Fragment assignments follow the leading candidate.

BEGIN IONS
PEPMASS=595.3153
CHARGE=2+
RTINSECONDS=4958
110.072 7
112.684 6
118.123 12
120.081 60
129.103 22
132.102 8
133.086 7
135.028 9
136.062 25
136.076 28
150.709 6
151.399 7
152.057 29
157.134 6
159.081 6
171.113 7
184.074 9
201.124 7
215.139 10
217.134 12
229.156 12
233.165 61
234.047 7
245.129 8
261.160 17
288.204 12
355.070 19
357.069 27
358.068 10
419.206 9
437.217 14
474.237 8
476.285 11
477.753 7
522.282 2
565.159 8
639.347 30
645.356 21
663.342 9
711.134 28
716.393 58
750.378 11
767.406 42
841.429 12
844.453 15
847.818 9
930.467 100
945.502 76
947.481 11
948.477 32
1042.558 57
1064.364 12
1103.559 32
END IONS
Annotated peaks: y1 132.102; y2 288.204; y5 645.356; y6 716.393; y7 844.453; y8 945.502; y9 1042.558; b2 245.129; b4 474.237; a2 217.134; imm F 120.081
Candidates:
* FPTQAELDRL | 99%
Mods: none; Explained intensity: 31%; From protein: Zinc fingers and homeoboxes protein 2 (ZHX2, Q9Y6X8); Observed mass: 1188.616 Da; Order not fixed by the main ion series: E6-D8

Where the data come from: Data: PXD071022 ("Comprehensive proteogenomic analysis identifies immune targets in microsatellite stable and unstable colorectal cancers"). The sample was taken from Homo sapiens. Sample details: material: primary tumor tissue (rectum); clinical group: rectum adenocarcinoma; extract: HLA class I peptides (W6/32 immunoprecipitation). Protease digestion: not performed. Measured on Orbitrap Ascend.